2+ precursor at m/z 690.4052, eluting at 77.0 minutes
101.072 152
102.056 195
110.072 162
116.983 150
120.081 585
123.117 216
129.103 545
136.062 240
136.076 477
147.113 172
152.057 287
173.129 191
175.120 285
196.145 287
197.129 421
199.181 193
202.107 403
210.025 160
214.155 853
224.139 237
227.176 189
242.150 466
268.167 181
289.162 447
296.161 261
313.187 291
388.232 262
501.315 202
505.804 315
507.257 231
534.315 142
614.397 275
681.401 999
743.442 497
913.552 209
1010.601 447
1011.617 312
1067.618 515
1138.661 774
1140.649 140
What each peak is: 101.072: a1, 102.056: immonium E, 175.120: y1, 199.181: internal LL-28, 214.155: a2, 224.139: b2-18, 227.176: internal LL, 242.150: b2, 268.167: internal PGL, 289.162: y3, 296.161: b3-17, 313.187: b3, 388.232: y4, 501.315: y5, 505.804: y10^2, 507.257: b6-17, 534.315: y11^2, 614.397: y6, 681.401: precursor-18^2, 743.442: y7, 913.552: y9, 1010.601: y10, 1067.618: y11, 1138.661: y12
Match: QLAGPGLELLVGGR
Certainty: high
Modified residues: none; Calculated mass: 1378.7932 Da; Cleavages seen: 10 of 13; Species: Ectocarpus siliculosus; Observed mass: 1378.796 Da; Order not shown by the fragments: Q1-L2, G6-L7

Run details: The sample under study is from Ectocarpus siliculosus. Experimental condition: strain: Ec32; material: histones from isolated nuclei; extract: acid-extracted histones, SDS-PAGE gel band, protease digest. Cleavage enzyme: trypsin. Fragmentation was carried out by HCD, with Q Exactive HF-X as the instrument.